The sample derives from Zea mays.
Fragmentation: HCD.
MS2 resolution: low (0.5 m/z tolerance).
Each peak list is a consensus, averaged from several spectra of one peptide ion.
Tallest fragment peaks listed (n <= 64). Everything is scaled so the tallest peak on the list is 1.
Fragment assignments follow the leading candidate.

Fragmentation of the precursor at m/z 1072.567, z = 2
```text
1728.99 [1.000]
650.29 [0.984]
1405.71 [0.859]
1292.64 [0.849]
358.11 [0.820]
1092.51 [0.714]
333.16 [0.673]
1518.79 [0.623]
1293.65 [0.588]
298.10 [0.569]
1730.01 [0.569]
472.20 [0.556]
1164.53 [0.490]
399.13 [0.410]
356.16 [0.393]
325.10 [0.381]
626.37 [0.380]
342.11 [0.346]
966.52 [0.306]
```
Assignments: 1728.99 -> y15 | 650.29 -> y5 | 1405.71 -> y12 | 1292.64 -> y11 | 1092.51 -> y9 | 333.16 -> y2 | 1518.79 -> y13 | 1293.65 -> y11 13C | 1730.01 -> y15 13C | 626.37 -> b6
First choice: WAGTPLLLEASELLSTEWK [fairly high]
Modifications: none; Molecular formula: C100H154N22O30; Intensity explained: 63%; Order not shown by the fragments: W1-T4, P5-L6, E9-A10, S11-L14, S15-E17, W18-K19